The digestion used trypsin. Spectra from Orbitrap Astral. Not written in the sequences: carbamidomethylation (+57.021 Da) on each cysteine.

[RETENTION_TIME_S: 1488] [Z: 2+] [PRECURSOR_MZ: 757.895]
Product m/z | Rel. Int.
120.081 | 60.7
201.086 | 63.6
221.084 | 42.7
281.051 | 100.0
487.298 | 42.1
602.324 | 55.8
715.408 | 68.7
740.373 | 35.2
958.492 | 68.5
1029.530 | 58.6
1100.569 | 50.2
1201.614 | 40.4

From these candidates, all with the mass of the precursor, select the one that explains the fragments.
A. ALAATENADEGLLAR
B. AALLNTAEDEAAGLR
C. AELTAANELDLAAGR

(C)
Matched b and y ions stand at 1 for A, 1 for B and 8 for C.

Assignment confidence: 99%
Marked peaks: 487.298 -> y5, 602.324 -> y6 +D, 715.408 -> y7 +L, 958.492 -> y9 +NE, 1029.530 -> y10 +A, 1100.569 -> y11 +A, 1201.614 -> y12 +T, 201.086 -> b2 +AE